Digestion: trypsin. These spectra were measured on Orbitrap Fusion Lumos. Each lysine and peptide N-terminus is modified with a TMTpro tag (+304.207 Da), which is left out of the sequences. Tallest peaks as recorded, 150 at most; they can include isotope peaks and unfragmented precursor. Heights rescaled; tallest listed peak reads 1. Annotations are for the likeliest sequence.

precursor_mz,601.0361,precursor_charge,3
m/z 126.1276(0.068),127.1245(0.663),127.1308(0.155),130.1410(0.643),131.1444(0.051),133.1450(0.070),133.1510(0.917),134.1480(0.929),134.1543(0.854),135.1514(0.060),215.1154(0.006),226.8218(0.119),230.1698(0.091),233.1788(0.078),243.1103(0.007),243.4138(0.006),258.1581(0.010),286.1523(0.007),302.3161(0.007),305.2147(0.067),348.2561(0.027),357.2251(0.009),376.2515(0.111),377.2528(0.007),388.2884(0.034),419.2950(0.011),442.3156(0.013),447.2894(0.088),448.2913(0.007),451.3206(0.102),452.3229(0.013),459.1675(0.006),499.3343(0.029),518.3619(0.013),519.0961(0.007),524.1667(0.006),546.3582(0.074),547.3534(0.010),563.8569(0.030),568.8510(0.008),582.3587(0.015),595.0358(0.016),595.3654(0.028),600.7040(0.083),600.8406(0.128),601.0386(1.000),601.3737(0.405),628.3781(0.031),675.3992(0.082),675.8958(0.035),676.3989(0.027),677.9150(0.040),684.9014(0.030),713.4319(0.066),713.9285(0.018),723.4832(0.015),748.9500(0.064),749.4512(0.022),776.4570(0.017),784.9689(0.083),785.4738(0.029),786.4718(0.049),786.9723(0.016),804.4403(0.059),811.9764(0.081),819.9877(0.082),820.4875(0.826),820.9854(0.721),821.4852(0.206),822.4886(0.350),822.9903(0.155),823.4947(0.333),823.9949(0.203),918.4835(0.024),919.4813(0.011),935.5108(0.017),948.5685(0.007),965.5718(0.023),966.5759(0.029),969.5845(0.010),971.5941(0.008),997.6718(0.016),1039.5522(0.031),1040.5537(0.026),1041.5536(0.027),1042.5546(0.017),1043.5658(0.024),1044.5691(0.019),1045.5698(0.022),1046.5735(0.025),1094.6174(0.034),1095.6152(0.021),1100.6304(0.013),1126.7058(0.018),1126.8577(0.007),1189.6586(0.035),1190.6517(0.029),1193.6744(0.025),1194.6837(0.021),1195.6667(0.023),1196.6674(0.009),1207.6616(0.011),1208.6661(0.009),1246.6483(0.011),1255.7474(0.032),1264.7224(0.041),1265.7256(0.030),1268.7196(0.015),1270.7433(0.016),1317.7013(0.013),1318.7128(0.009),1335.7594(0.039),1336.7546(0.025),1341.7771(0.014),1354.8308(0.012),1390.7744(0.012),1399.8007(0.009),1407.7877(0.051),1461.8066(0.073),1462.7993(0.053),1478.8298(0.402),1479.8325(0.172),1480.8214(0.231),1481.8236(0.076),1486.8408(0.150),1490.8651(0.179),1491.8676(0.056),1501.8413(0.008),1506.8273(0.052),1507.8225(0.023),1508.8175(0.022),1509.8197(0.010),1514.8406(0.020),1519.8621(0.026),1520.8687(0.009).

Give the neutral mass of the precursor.
Subtract 1.00728 from the m/z and multiply the result by 3: 1800.086 Da.

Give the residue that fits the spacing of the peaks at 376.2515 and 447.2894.
Delta = 71.0379; match: alanine (A) (residue mass 71.0371).

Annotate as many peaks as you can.
451.32 y1, 442.32 y2(2+), 997.67 y3, 499.33 y3(2+), 1126.71 y4, 563.86 y4(2+), 1255.75 y5, 628.38 y5(2+), 1354.83 y6, 677.92 y6(2+), 713.43 y7(2+), 376.25 b1, 447.29 b2, 546.36 b3, 675.40 b4, 804.44 b5, 918.48 b6, 348.26 a1, 419.30 a2, 518.36 a3, 595.04 precursor-H2O(3+), 595.37 precursor-NH3(3+), 601.04 precursor(3+), 305.21 tag ion, 126.13 reporter, 127.12 reporter, 127.13 reporter, 130.14 reporter, 131.14 reporter, 133.15 reporter, 133.15 reporter, 134.15 reporter, 134.15 reporter, 135.15 reporter, 377.25 b1 iso1, 448.29 b2 iso1, 452.32 y1 iso1, 601.37 precursor(3+) iso1, 676.40 b4 iso1, 713.93 y7(2+) iso1, 919.48 b6 iso1

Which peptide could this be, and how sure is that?
AAVEENKK
Estimated probability: 99%
Could also be: nothing close

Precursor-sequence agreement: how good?
The computed m/z is 601.0382; the error is therefore -3.4 ppm.